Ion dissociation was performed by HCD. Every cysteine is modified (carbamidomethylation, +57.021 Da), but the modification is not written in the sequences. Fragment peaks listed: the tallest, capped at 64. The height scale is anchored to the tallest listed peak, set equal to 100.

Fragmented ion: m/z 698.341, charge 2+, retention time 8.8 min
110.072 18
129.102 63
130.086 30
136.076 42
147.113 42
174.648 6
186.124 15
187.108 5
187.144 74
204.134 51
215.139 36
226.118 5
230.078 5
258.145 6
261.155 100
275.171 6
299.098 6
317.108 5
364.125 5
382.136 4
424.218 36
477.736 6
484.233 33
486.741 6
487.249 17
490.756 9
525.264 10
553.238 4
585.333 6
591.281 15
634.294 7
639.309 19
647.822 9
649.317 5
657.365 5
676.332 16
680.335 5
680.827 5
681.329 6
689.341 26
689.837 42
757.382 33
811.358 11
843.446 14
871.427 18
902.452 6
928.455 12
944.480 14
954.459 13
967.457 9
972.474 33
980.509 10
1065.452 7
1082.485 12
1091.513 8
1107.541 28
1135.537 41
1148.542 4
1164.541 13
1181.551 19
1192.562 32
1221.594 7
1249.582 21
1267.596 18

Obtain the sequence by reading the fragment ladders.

Precursor record: m/z 698.341 | charge 2+ | neutral mass 1394.667 Da.

Take water plus a proton (19.018) as the start and read the y series from the C-terminus:
y1 147.113: +128.095 = K
y2 204.134: +57.021 = G
y3 261.155: +57.021 = G
y4 424.218: +163.063 = Y
y5 525.264: +101.046 = T
y6 639.309: +114.045 = N
y8 811.358: +172.049 = perhaps D + G (order unknown)
y9 967.457: +156.099 = R
y10 1082.485: +115.028 = D
y11 1181.551: +99.066 = V
Gap between the last y ion and the whole peptide (MH+): 214.12 = perhaps L/I + T (order unknown)

The b series goes from the N-terminus, and its starting value is a proton (1.007):
b2 215.139: +214.132 = perhaps L/I + T (order unknown)
b ion 585.333: +370.194 = a gap, left open
b ion 757.382: +172.049 = perhaps D + G (order unknown)
b ion 871.427: +114.045 = N
b ion 972.474: +101.047 = T
b ion 1135.537: +163.063 = Y
b ion 1192.562: +57.025 = G
b ion 1249.582: +57.020 = G
How far from the last b ion to MH+ minus water? 128.08 = K

These singly charged ions give only part of the sequence: (214.132 Da)VDR(172.049 Da)NTYGGK.

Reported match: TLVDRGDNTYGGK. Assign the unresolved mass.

Gap 214.132 -> TL (214.132)
Gap 172.049 -> GD (172.048)
Total: 1394.679 Da calculated, 1394.667 Da from the precursor.

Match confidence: probable
Peak identities:
y1-H2O	129.102
y1-NH3	130.086
immonium Y	136.076
y1	147.113
y2-H2O	186.124
y2-NH3	187.108
a2	187.144
y2	204.134
b2	215.139
int DN	230.078
y3	261.155
y4	424.218
b9-H2O(2+)	477.736
y9(2+)	484.233
b9(2+)	486.741
y5	525.264
b5	585.333
y11(2+)	591.281
y6	639.309
y12(2+)	647.822
prec-H2O(2+)	689.341
prec-NH3(2+)	689.837
b7	757.382
y8	811.358
b8	871.427
a9	944.480
b9-H2O	954.459
y9	967.457
b9	972.474
y10-NH3	1065.452
y10	1082.485
a10	1107.541
b10	1135.537
y11	1181.551
b11	1192.562
b12	1249.582